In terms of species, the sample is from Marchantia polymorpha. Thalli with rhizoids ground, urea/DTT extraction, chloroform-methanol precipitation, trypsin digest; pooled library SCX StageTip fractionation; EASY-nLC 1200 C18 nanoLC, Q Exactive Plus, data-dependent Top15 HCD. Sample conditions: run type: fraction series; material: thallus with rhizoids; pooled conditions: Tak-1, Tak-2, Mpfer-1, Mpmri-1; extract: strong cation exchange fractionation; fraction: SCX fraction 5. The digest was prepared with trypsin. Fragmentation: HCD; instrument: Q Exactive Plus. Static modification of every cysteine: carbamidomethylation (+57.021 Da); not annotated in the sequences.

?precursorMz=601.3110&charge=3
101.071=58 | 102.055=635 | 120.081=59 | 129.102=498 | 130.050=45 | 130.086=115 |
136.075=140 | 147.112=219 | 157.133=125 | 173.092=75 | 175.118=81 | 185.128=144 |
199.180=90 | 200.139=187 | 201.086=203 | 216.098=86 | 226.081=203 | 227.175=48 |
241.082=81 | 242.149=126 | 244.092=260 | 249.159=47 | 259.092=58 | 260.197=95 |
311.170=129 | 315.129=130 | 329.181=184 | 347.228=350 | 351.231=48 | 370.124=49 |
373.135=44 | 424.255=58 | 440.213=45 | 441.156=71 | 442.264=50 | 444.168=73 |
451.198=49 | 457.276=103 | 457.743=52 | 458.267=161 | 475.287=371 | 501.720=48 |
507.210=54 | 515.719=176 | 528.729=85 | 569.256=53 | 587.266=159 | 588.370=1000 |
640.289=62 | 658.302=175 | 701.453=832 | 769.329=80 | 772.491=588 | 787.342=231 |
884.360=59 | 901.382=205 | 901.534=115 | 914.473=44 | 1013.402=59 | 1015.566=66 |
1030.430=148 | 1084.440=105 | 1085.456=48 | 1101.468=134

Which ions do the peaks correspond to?
ion	m/z
y1 +K	147.112
y2 +L	260.197
y3 +S	347.228
y4 +Q	475.287
y5 +L	588.370
y6 +L	701.453
y6++	351.231
y7 +A	772.491
y8 +E	901.534
y9 +N	1015.566
b2 +AK	200.139
b3 +E	329.181
b5 +EE	587.266
b6 +A	658.302
b7 +E	787.342
b8 +N	901.382
b8++	451.198
b9 +E	1030.430
b9++	515.719
b10 +A	1101.468
y1-H2O	129.102
y1-NH3	130.086
y4-H2O	457.276
y8-H2O++	442.264
b3-H2O	311.170
b4-H2O	440.213
b5-H2O	569.256
b6-H2O	640.289
b7-H2O	769.329
b8-NH3	884.360
b9-NH3	1013.402
b9-NH3++	507.210
b10-NH3	1084.440
int AL-CO	157.133
int EA-CO	173.092
int AL	185.128
int LL-CO	199.180
int EA	201.086
int QS	216.098
int EN-H2O	226.081
int LL	227.175
int EE-H2O	241.082
int LQ	242.149
int EN	244.092
int EE	259.092
int AEN	315.129
int ENE	373.135
int EAEN	444.168
Q immonium	101.071
E immonium	102.055

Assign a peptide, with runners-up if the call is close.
{"AKEEEAENEALLQSLK": "high, 99%"}

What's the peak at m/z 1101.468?
That peak, m/z 1101.468, is b10: the first 10 residues (AKEEEAENEA), charge 1+.

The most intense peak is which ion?
It is y5 at m/z 588.370: the last 5 residues (LQSLK), charge 1+.